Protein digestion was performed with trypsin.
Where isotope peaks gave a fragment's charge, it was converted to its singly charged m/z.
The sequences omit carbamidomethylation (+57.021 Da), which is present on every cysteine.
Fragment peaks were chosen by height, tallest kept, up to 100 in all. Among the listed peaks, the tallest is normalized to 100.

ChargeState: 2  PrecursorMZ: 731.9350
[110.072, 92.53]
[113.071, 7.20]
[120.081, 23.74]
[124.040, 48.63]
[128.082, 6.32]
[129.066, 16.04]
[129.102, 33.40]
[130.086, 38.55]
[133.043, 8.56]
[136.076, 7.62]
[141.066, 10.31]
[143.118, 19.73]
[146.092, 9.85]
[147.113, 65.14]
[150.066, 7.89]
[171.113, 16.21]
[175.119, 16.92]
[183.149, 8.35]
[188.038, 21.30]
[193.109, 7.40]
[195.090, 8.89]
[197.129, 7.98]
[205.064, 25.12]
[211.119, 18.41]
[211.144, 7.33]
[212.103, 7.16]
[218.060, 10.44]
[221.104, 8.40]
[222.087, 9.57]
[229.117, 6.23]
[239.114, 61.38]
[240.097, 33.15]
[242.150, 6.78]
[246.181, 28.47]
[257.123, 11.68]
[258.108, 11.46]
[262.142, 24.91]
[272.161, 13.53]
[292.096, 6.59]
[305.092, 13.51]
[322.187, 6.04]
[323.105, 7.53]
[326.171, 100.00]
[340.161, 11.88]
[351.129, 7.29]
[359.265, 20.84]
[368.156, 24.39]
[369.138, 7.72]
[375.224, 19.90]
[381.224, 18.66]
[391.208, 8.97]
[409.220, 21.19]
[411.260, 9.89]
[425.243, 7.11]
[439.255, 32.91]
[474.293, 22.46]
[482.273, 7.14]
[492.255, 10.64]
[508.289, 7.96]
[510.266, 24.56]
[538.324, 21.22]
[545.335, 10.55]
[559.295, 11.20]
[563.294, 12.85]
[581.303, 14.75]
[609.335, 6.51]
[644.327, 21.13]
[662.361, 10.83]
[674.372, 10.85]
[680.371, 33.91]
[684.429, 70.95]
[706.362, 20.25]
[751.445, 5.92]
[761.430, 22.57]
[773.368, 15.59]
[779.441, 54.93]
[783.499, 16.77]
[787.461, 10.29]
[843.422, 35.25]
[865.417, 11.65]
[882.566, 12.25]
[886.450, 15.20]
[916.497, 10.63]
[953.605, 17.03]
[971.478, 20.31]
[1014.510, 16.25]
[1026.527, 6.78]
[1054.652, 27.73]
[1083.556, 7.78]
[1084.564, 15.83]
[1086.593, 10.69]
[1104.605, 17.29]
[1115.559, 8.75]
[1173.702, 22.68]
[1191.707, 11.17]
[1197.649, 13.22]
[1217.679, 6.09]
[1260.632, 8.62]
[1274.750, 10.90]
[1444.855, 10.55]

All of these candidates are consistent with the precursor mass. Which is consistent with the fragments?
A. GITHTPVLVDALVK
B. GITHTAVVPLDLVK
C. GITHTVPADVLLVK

The answer is B.

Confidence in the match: confident, 99%
Fragment annotation: y1+ (147.113); y2+ (246.181); y3+ (359.265); y4+ (474.293); y6+ (684.429); y7+ (783.499); y8+ (882.566); y9+ (953.605); y10+ (1054.652); y11+ (1191.707); b2+ (171.113); b3+ (272.161); b4+ (409.220); b5+ (510.266); b6+ (581.303); b7+ (680.371); b8+ (779.441); b11+ (1104.605); b12+ (1217.679); y1-H2O+ (129.102); y1-NH3+ (130.086); y11-H2O+ (1173.702); y12-H2O+ (1274.750); b4-H2O+ (391.208); b5-H2O+ (492.255); b6-H2O+ (563.294); b7-H2O+ (662.361); b8-H2O+ (761.430); b11-H2O+ (1086.593); a2+ (143.118); a4+ (381.224); a5+ (482.273); a8+ (751.445); int. PL-CO (183.149); int. VP (197.129); int. TH-CO (211.119); int. PL (211.144); int. TH-H2O (221.104); int. LD (229.117); int. TH (239.114); int. PLD (326.171); int. THT (340.161); int. PLDL (439.255); int. PLDLV (538.324); immonium H (110.072)